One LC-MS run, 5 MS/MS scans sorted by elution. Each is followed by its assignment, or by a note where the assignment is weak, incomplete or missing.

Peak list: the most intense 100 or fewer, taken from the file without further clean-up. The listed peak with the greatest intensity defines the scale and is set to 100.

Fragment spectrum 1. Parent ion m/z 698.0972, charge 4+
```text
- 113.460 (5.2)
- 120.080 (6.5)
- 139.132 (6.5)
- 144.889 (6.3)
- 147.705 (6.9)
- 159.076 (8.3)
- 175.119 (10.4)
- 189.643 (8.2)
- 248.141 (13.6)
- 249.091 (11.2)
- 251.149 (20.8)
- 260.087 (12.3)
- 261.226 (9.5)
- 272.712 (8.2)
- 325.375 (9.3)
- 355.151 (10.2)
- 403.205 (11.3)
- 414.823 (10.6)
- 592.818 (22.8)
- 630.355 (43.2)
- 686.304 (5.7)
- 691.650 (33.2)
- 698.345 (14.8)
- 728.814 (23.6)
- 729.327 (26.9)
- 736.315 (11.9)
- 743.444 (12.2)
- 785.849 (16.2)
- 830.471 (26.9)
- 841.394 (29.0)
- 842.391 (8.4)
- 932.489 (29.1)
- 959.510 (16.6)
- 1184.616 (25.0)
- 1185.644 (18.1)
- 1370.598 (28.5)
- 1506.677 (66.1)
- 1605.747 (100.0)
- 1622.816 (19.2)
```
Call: LHGQSSIGVGGHM[Oxidation]NDVPGAESINEVLR
How sure: highly likely, 90%
Modifications: oxidation on M13 | Precursor mass error: +1.2 ppm | Intensity explained: 46% | Residues whose order the peaks leave open: L1-H2, G3-D15, P17-A19, N23-L26
What each peak is:
y_1: 175.119
y_5: 630.355
y_6: 743.444
y_7: 830.471
y_8: 959.510
y_11: 1184.616
y_11(2+): 592.818
b_2: 251.149
b_15: 1506.677
b_16: 1605.747

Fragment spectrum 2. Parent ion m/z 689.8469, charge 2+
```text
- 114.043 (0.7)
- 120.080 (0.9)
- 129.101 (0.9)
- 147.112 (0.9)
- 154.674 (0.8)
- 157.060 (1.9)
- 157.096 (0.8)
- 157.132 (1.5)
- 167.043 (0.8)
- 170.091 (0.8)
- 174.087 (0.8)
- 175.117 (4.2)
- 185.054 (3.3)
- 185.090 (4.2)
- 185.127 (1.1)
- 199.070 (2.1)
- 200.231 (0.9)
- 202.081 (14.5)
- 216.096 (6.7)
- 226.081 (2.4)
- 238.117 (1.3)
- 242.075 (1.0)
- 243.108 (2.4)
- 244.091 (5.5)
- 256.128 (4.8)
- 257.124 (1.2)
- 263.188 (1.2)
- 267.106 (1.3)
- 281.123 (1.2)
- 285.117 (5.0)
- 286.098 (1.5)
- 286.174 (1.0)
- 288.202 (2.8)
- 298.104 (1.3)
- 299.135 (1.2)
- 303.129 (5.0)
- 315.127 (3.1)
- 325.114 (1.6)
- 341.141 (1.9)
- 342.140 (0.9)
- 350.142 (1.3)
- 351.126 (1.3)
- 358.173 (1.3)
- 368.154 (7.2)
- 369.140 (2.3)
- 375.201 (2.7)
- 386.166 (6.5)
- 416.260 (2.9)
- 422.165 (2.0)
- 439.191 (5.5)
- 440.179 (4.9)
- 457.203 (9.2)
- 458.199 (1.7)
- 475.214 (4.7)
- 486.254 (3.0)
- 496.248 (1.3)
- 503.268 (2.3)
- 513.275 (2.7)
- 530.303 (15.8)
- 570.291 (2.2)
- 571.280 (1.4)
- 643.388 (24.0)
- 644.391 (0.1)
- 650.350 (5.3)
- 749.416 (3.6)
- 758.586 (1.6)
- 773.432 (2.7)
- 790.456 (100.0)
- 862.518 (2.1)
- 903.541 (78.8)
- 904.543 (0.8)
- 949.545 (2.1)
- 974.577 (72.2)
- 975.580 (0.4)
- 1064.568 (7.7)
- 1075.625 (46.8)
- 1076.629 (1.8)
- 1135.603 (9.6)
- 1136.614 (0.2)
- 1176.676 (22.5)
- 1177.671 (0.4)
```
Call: NEADSLVFQVEK
How sure: highly likely, 90%
Modifications: none | Precursor mass error: +1.2 ppm | Intensity explained: 10% | Residues whose order the peaks leave open: N1-E2, F8-E11
What each peak is:
y_1: 147.112
y_5: 650.350
y_6: 749.416
y_7: 862.518
y_8: 949.545
y_9: 1064.568
y_10: 1135.603
b_2: 244.091
b_3: 315.127
y_1-H2O: 129.101
y_4-NH3: 486.254
b_2-H2O: 226.081
b_3-NH3: 298.104
a_2: 216.096
F immonium: 120.080
y_10 13C: 1136.614

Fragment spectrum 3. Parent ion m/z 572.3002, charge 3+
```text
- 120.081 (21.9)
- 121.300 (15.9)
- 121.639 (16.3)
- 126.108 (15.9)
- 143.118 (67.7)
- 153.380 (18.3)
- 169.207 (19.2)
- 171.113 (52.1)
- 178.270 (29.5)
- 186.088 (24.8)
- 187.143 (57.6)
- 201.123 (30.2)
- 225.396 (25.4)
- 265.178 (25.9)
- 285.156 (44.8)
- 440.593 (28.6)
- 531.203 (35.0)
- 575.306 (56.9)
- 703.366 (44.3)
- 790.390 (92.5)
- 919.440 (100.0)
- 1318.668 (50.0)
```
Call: GLEVGQIVESGAEADIK
How sure: highly likely, 90%
Modifications: none | Precursor mass error: +0.2 ppm | Intensity explained: 55% | Organism: Staphylococcus aureus | Residues whose order the peaks leave open: G1-L2, E3-V8, G11-A12, E13-K17
What each peak is:
y_5: 575.306
y_7: 703.366
y_8: 790.390
y_9: 919.440
b_2: 171.113
a_2: 143.118
internal GQ: 186.088
internal VGQ: 285.156

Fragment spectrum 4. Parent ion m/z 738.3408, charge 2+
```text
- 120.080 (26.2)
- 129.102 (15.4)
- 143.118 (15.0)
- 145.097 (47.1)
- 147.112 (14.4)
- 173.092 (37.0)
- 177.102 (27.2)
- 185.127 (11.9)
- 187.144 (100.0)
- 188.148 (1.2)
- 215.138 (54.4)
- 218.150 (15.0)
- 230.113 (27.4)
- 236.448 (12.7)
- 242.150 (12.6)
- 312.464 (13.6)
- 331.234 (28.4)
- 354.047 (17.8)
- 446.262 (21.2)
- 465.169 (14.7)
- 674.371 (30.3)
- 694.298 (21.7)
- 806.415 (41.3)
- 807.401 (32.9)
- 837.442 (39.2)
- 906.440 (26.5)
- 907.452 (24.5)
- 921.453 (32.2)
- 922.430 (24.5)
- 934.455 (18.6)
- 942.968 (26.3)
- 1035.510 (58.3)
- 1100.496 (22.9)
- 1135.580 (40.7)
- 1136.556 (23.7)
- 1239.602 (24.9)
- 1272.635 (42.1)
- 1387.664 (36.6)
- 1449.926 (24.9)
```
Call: TAGFDM[Oxidation]YDLDLAK
How sure: almost certain, 99%
Modifications: oxidation on M6 | Precursor mass error: +1.4 ppm | Intensity explained: 27% | Residues whose order the peaks leave open: T1-A2, F4-M6, D8-L9
What each peak is:
y_1: 147.112
y_2: 218.150
y_3: 331.234
y_4: 446.262
y_6: 674.371
y_7: 837.442
b_2: 173.092
b_3: 230.113
y_1-H2O: 129.102
a_2: 145.097
F immonium: 120.080

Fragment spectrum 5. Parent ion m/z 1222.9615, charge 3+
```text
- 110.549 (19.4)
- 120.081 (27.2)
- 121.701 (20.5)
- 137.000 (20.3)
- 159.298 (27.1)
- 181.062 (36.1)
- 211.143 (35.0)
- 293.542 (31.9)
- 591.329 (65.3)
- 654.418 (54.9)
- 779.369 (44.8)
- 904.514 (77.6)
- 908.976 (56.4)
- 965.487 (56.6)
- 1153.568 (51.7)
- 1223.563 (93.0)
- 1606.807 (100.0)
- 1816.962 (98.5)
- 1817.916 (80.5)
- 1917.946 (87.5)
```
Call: STTTFTINVVDTTAPTVTPIGDQSSEVYSPISPIK
How sure: about even, 60%
What each peak is:
y_6: 654.418
y_8: 904.514
y_15: 1606.807
y_17: 1816.962
y_17(2+): 908.976
y_18: 1917.946
b_9: 965.487
internal PI: 211.143
F immonium: 120.081

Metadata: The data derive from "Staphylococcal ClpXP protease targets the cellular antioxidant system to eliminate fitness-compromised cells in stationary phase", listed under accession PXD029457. The sample material stems from Staphylococcus aureus. 100 µg protein reduced (DTT), alkylated (iodoacetamide), trypsin digested, C18 cleaned; 500 ng on 50 cm PepMap C18 nanoLC, 155 min gradient; Orbitrap Fusion Lumos DDA, HCD, MS1 120k, MS2 30k. Digested with trypsin. The mass spectrometer was Orbitrap Fusion Lumos.